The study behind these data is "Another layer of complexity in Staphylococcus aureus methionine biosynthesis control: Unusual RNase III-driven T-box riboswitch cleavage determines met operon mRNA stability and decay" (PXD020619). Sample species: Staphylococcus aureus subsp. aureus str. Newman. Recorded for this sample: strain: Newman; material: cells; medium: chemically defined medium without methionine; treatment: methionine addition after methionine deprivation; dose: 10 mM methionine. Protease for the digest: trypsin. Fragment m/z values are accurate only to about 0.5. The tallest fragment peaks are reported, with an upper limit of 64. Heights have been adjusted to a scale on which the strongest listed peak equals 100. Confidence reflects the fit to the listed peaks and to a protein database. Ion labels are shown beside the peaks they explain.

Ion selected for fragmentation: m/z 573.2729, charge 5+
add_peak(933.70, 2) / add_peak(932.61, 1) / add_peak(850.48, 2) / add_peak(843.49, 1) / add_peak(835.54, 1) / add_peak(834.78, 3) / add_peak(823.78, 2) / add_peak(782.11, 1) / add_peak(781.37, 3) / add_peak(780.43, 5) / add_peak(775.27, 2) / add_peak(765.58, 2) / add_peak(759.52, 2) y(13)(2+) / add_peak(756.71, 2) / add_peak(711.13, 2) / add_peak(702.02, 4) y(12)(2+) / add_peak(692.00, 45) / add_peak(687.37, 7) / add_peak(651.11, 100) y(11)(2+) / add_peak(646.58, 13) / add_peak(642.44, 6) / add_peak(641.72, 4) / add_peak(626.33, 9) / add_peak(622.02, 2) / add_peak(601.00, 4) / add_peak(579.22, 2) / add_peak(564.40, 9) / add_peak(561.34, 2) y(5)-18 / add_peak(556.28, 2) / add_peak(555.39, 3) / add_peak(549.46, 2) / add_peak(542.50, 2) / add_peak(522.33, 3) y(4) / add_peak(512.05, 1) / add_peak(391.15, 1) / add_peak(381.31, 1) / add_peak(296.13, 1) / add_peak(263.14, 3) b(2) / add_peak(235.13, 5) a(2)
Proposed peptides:
1. VYVYAHLKQDQDTTNDKYTGMESR - 99%
PTMs: none; Mass error: -0.3 ppm; Intensity explained: 46%; Cleavages seen: 5 of 23; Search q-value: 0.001; Protein's organism: Staphylococcus aureus; Precursor neutral mass: 2861.328 Da